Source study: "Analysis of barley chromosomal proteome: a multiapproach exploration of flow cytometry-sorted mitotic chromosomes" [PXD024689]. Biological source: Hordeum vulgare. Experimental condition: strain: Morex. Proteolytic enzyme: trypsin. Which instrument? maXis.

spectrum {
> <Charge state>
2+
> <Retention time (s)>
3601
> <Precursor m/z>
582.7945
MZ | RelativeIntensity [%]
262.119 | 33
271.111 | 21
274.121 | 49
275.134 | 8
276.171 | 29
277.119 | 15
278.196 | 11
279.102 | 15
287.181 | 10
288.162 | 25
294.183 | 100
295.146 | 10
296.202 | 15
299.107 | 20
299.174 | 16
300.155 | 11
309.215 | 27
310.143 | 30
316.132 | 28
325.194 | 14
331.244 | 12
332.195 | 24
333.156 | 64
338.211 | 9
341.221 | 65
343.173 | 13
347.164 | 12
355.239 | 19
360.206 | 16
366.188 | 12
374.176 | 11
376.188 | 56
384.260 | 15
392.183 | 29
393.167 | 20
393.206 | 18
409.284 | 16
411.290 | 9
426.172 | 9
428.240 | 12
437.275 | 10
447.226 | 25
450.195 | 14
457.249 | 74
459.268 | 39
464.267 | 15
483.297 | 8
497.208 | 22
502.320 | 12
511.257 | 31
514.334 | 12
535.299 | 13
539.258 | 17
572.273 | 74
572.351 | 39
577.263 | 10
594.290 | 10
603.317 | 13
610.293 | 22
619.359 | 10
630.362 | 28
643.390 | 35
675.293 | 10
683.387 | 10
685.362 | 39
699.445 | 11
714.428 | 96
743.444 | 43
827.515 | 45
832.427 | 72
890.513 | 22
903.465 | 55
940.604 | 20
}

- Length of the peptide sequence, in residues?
  Length: 9 residues.

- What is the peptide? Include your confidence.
  NFAFLDYFK [0.99]

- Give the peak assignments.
  294.183 y2, 457.249 y3, 572.273 y4, 685.362 y5, 832.427 y6, 903.465 y7, 262.119 b2, 333.156 b3, 276.171 y2-H2O, 316.132 b3-NH3, 332.195 internal AFL, 376.188 internal FLD, 392.183 internal LDY, 447.226 internal AFLD

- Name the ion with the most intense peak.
  The identity of the m/z 294.183 peak is y2: the last 2 residues (FK), charge 1+.

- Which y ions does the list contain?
  y2, y3, y4, y5, y6 and y7.

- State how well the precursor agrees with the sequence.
  The calculated m/z comes out at 582.7898, for an error of +8.0 ppm.